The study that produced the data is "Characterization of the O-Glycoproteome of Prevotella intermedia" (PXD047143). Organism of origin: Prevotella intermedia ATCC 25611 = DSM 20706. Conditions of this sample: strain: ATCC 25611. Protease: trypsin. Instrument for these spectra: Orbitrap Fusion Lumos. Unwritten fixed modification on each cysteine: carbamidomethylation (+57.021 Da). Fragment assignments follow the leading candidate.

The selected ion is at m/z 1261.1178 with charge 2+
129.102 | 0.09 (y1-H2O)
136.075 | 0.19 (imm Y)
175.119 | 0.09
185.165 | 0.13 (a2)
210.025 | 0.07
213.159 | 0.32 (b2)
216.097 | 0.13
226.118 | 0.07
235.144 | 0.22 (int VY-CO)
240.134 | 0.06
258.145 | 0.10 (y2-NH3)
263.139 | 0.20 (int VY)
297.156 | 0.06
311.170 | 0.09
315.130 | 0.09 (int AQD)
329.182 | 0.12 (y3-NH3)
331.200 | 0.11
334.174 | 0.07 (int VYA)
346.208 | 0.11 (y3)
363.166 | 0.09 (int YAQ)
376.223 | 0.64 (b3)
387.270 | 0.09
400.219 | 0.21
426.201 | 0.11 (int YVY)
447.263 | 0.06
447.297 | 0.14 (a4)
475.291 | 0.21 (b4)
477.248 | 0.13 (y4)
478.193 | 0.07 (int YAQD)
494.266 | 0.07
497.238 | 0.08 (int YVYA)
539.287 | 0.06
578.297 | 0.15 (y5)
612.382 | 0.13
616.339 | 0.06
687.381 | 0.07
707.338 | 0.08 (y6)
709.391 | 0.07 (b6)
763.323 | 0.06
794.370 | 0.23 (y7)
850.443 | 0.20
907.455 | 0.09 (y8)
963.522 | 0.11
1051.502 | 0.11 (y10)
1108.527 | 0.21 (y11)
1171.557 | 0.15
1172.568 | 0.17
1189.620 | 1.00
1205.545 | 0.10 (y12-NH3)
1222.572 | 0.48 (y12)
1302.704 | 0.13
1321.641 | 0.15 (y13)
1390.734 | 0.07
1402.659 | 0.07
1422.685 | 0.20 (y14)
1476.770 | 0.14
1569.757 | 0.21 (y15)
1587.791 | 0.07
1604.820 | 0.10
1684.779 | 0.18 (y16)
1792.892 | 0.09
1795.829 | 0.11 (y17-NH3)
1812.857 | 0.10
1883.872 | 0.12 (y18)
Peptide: LVYVYAQDFTVNGGSLSETMAQK
Confidence: confident
Runners-up: none in contention
Molecular formula: C112H173N27O37S
Cleavages seen: 18 of 22
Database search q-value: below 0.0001
Observed mass: 2520.221 Da
Residues the ladder does not order: L1-V2, G14-S15, A21-K23
Probable second peptide in the scan: NTIAVNDGMQSSIPEIYAGGDIVR, charge 2, m/z 1260.62; its peaks: y1 (175.119), b2 (216.097), y3 (387.270), b4 (400.219), y6 (616.339), y7 (687.381), y8 (850.443), y9 (963.522), y11 (1189.620), y12 (1302.704), y14 (1476.770), y15 (1604.820), y17 (1792.892)